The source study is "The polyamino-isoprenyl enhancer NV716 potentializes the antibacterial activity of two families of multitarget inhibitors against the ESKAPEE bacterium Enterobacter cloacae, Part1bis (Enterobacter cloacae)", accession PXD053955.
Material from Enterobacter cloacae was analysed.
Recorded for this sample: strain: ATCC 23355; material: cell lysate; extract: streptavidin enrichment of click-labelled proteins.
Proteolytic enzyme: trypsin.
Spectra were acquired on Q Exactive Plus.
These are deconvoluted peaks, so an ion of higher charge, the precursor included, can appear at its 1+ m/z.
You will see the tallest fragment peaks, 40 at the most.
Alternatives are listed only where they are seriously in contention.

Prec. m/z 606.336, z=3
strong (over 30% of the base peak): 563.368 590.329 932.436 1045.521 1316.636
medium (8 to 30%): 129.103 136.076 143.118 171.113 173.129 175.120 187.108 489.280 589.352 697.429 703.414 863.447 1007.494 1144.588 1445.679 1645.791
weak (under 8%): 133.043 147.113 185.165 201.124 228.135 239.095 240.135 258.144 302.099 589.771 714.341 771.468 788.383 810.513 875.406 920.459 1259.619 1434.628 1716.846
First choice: TTKPVLGISGC(cam)LTGSAVR, probability 0.90
Formula: C77H137N23O25S
Calculated mass: 1815.9877 Da
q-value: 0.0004
What each peak is: y1 +R = 175.120 | y5 = 489.280 | y6 +T = 590.329 | y7 +L = 703.414 | y8 +C(cam) = 863.447 | y9 +G = 920.459 | y10 +S = 1007.494 | b7 = 697.429 | b8 +I = 810.513 | internal GIS-H2O = 240.135 | internal GIS = 258.144 | C(cam) immonium = 133.043